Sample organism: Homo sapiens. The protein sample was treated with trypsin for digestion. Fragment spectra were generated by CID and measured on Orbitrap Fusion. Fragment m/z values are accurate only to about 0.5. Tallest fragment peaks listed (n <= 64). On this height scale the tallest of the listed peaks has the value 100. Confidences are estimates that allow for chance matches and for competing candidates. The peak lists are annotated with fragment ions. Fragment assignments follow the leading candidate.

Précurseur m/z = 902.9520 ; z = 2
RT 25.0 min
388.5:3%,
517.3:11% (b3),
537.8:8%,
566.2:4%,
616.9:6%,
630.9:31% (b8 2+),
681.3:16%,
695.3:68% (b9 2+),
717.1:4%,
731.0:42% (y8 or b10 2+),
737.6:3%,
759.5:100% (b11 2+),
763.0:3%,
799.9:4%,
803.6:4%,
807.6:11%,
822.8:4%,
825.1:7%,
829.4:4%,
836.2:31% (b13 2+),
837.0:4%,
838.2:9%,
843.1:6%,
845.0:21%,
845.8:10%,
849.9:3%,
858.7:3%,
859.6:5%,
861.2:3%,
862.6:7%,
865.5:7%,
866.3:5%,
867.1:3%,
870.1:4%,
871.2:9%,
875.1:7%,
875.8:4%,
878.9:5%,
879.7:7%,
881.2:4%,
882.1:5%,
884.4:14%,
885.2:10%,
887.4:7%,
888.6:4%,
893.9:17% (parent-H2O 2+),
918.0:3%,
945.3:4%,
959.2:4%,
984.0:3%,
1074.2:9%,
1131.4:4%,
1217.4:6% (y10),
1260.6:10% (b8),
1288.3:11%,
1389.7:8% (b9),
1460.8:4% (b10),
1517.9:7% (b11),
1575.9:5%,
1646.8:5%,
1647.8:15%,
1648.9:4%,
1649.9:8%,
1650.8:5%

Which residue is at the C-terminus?
That is aspartate (D).

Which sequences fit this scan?
(tmt)-ASEAK(tmt)EGEEAGPGD
ID confidence: 99%

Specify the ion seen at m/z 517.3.
At m/z 517.3 the ion is b3, which denotes the first 3 residues (ASE), charge 1+.

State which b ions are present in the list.
b3, b8, b9, b10, b11 and b13.